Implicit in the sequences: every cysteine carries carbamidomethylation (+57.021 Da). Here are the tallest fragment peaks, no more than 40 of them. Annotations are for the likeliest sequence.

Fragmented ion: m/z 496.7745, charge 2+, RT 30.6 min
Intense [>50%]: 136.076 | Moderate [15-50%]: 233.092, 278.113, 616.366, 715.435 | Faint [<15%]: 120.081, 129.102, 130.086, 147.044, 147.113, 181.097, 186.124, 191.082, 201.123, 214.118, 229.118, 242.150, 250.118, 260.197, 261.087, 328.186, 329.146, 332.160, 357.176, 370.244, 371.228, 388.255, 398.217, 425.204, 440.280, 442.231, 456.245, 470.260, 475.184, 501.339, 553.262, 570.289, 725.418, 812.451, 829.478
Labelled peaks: y1-H2O = 129.102 | y1-NH3 = 130.086 | imm Y = 136.076 | y1 = 147.113 | int(NV-CO) = 186.124 | int(DI-CO) = 201.123 | int(NV) = 214.118 | int(DI) = 229.118 | int(IQ) = 242.150 | a2 = 250.118 | y2 = 260.197 | b2-NH3 = 261.087 | b2 = 278.113 | int(VDI) = 328.186 | int(NVD) = 329.146 | int(DIQ) = 357.176 | y3-H2O = 370.244 | y3-NH3 = 371.228 | y3 = 388.255 | int(NVDI) = 442.231 | int(VDIQ) = 456.245 | int(DIQI) = 470.260 | b4-NH3 = 475.184 | y4 = 501.339 | y5 = 616.366 | y6 = 715.435 | y7-NH3 = 812.451 | y7 = 829.478
Peptide call: YNVDIQIK, probability 0.99
Modifications: none
Calculated monoisotopic mass: 991.5338 Da
Precursor error: +0.6 ppm
Protein: Inhibitor of g-type lysozyme (pliG, P76002)
Residues: 126-133

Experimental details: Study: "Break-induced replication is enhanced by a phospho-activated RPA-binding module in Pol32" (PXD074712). The study covers Escherichia coli and Saccharomyces cerevisiae. Recorded for this sample: material: recombinant Trx-Pol32 RBM (aa 248-264) fusion protein expressed in E. coli; treatment: in vitro kinase reaction with TAP-tagged Cdc5. The peptides result from digestion with trypsin. Mass spectrometer: Orbitrap Exploris 480. Fragmentation method: HCD.